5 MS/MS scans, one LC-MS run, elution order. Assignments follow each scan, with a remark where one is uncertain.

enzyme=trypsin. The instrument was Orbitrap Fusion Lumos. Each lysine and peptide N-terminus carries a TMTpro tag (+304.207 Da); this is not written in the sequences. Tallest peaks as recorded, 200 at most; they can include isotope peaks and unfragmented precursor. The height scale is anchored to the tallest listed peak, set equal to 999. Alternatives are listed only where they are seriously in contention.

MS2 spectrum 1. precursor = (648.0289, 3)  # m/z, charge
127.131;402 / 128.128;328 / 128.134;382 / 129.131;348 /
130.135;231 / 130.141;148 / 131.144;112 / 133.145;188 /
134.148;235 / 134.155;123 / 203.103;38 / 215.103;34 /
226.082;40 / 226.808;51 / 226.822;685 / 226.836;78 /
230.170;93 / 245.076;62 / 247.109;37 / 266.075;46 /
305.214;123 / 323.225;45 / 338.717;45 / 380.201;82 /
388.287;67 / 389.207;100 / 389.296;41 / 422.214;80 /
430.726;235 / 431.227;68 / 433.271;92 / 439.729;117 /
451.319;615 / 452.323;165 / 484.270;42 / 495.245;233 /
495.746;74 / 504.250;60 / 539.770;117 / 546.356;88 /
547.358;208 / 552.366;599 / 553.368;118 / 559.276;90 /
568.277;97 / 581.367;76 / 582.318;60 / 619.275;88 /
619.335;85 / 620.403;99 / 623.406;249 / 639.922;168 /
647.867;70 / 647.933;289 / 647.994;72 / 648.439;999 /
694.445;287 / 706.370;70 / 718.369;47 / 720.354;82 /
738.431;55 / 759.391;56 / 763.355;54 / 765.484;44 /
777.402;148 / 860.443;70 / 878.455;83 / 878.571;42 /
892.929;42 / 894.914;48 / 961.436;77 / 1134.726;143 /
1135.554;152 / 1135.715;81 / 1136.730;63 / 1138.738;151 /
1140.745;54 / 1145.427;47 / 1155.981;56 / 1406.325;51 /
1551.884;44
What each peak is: reporter (127.13) | reporter (128.13) | reporter (128.13) | reporter (129.13) | reporter (130.14) | reporter (130.14) | reporter (131.14) | reporter (133.15) | reporter (134.15) | reporter (134.16) | cleaved tag (305.21) | y4-H2O(2+) (338.72) | b1 (433.27) | y1 (451.32) | y1 isotope (452.32) | y2 (552.37) | y2 isotope (553.37) | b3 (619.34) | y3 (623.41) | y4 (694.45) | b4 (706.37) | b5-H2O (759.39) | b5 (777.40) | b6-H2O (860.44) | b6 (878.46) | b9 (1135.55)
Leading candidate: QAN(+0.98)SATEAGLAATK - 90%; Q(+0.98)ANSATEAGLAATK - 5%
The peaks do not settle the modification site.
Formula: C70[13C]14H142N18[15N]4O29
Cleavages seen: 10 of 13
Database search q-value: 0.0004
Taxon: Bdellovibrio bacteriovorus

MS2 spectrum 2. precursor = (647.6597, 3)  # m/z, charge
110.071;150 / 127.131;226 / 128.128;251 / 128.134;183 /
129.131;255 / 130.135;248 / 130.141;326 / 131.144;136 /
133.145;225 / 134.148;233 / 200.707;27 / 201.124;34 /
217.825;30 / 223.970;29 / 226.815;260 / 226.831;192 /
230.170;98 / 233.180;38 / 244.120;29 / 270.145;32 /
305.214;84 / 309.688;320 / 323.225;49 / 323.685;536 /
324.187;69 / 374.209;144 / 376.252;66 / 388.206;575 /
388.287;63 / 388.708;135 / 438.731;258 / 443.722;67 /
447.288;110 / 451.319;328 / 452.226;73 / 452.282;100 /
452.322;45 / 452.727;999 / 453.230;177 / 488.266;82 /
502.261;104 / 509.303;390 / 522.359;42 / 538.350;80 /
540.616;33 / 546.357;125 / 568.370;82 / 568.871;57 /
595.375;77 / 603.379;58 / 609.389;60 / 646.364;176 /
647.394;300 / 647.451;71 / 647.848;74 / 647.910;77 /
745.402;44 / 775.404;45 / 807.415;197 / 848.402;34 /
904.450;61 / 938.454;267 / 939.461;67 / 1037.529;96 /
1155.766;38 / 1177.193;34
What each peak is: immonium H (110.07) | reporter (127.13) | reporter (128.13) | reporter (128.13) | reporter (129.13) | reporter (130.14) | reporter (130.14) | reporter (131.14) | reporter (133.15) | reporter (134.15) | cleaved tag (305.21) | b3(2+) (323.69) | b3(2+) isotope (324.19) | b4(2+) (388.21) | b4(2+) isotope (388.71) | b5-H2O(2+) (443.72) | y1 (451.32) | b1 (452.28) | y1 isotope (452.32) | b5(2+) (452.73) | b5(2+) isotope (453.23) | b6(2+) (502.26) | b2 (509.30) | y2 (538.35) | y3 (595.38) | b4 (775.40) | y5 (807.42) | b5 (904.45) | y6 (938.45) | y6 isotope (939.46) | y7 (1037.53)
Leading candidate: FGHEEVMD(-18.01)DGSK - 45%; FGHEEVMDD(-18.01)GSK - 45%
The peaks do not settle the modification site.
Taxon: Bdellovibrio bacteriovorus

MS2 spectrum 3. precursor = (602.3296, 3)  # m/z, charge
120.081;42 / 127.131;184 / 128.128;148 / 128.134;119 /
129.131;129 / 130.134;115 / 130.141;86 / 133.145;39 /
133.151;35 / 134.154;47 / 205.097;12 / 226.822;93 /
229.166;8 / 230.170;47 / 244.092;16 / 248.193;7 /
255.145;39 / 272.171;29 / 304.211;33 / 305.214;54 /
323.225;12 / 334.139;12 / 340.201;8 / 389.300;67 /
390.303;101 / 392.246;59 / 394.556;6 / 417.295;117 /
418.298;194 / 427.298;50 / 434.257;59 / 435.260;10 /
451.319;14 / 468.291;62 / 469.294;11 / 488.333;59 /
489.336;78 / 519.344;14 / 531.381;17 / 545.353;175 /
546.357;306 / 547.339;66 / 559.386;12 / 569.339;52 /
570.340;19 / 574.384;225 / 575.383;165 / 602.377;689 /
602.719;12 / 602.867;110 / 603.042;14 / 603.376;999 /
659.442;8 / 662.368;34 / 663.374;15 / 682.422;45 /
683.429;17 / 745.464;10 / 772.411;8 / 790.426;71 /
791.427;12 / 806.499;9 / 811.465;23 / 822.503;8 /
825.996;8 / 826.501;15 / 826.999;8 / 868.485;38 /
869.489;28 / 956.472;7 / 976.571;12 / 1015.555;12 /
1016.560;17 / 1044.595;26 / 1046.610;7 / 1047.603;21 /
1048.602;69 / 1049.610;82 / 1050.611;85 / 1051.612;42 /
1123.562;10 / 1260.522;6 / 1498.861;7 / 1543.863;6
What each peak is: immonium F (120.08) | reporter (127.13) | reporter (128.13) | reporter (128.13) | reporter (129.13) | reporter (130.13) | reporter (130.14) | reporter (133.15) | reporter (133.15) | reporter (134.15) | y2-NH3 (255.15) | y2 (272.17) | cleaved tag (305.21) | int FGE (334.14) | b1 (434.26) | b1 isotope (435.26) | y4 (468.29) | y4 isotope (469.29) | a2 (519.34) | b2 (547.34) | y5 (569.34) | y5 isotope (570.34) | b3 (662.37) | b3 isotope (663.37) | y6 (682.42) | y6 isotope (683.43) | b4-H2O (772.41) | b4 (790.43) | b4 isotope (791.43) | y7 (811.47) | y8 (868.49) | y8 isotope (869.49) | y9 (1015.56) | b7 (1123.56)
Leading candidate: EIN(+0.98)QFGEITPVPR - 98%
Formula: C75[13C]7H130N18[15N]2O25
Cleavages seen: 10 of 12
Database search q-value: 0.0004

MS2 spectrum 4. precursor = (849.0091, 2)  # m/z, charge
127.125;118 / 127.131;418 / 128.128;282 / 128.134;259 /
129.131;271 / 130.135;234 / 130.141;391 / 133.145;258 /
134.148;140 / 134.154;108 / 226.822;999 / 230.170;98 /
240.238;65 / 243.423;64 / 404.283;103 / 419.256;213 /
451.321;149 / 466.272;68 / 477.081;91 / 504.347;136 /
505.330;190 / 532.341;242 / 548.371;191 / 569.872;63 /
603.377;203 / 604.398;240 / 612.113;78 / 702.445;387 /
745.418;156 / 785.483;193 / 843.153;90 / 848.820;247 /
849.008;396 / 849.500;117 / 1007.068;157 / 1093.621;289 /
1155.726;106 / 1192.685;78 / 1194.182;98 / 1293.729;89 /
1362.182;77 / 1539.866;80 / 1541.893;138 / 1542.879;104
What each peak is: reporter (127.13) | reporter (127.13) | reporter (128.13) | reporter (128.13) | reporter (129.13) | reporter (130.14) | reporter (130.14) | reporter (133.15) | reporter (134.15) | reporter (134.15) | b1 (404.28) | y1 (451.32) | b2 (505.33) | b3 (604.40) | precursor(2+) (849.01) | y6 (1093.62) | y7 (1192.69) | y8 (1293.73)
Leading candidate: VTVPVLW(+31.99)DK - 85%; none of these - 15%
Formula: C67[13C]14H131N13[15N]4O21
Cleavages seen: 4 of 8
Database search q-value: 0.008

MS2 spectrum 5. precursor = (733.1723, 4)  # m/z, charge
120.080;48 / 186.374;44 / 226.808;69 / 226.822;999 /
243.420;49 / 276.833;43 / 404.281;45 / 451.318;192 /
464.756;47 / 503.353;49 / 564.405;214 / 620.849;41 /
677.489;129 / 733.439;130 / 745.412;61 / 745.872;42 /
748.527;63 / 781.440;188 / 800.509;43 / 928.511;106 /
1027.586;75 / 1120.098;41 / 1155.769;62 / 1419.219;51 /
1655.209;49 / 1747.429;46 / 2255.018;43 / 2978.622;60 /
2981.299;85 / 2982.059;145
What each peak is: immonium F (120.08) | b1 (404.28) | y1 (451.32) | b2 (503.35) | y2 (564.41) | y3 (677.49) | y4 (748.53) | b4 (781.44) | b5 (928.51) | b6 (1027.59)
Leading candidate: VVYDFVNVIQGDATLNQALIK at M+1 - 90%
Formula: C122[13C]14H220N28[15N]4O38
Cleavages seen: 9 of 20
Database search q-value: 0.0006